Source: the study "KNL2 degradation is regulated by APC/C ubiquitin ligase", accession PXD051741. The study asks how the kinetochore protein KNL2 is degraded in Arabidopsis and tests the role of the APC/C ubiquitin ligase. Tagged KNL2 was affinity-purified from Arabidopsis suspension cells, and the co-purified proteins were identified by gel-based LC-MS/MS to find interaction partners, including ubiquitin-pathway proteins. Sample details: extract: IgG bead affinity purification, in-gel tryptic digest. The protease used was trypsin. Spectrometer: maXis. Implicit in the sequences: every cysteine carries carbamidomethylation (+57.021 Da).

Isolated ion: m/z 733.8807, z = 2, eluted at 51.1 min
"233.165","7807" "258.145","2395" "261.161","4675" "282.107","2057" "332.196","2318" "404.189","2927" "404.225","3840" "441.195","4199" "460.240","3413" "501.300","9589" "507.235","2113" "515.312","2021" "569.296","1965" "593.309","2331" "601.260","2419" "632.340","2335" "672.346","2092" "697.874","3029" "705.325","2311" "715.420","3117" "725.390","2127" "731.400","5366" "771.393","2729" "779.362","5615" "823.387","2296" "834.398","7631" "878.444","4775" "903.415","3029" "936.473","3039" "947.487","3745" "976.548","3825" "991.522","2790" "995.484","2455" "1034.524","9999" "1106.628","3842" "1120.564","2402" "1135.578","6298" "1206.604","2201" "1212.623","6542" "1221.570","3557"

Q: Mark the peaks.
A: a2 (233.165), internal-GLS (258.145), b2 (261.161), b3 (332.196), y5 (501.300), y6 (632.340), y8 (834.398), y9 (947.487), y10 (1034.524), y11 (1135.578), y12 (1206.604)

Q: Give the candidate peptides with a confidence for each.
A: FLATSIDSMPGLSK
Match probability: 99%

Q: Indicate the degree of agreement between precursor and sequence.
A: Expected m/z 733.8816; deviation -1.2 ppm.